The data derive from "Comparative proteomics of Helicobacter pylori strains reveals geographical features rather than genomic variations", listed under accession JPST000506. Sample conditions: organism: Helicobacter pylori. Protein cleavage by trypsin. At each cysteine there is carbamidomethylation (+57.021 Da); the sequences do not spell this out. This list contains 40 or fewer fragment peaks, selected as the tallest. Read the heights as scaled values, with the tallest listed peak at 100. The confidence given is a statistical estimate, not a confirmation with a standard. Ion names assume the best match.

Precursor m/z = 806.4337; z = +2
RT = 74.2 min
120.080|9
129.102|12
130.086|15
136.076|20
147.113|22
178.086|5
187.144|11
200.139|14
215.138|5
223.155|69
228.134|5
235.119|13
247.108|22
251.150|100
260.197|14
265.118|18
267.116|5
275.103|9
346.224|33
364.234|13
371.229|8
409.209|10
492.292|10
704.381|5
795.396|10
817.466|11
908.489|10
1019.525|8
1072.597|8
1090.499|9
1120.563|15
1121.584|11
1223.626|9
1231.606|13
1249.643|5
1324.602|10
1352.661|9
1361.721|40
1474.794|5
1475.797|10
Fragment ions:
- y1, 147.113
- y2, 260.197
- y6, 704.381
- y7, 817.466
- y9, 1019.525
- y10, 1120.563
- y12, 1361.721
- y13, 1474.794
- b2, 251.150
- b3, 364.234
- b4, 492.292
- b7, 795.396
- b8, 908.489
- b11, 1223.626
- b12, 1352.661
- y1-H2O, 129.102
- y1-NH3, 130.086
- y3-H2O, 371.229
- y11-NH3, 1231.606
- b3-H2O, 346.224
- a2, 223.155
Top candidate: HLLQTSDLSLDEIK [99%]
Modifications: none
Elemental formula: C70H118N18O25
Monoisotopic mass: 1610.8516 Da
Share of listed intensity explained: 69%
Protein: Aspartate carbamoyltransferase catalytic subunit (pyrB, O25716)
Species: Helicobacter pylori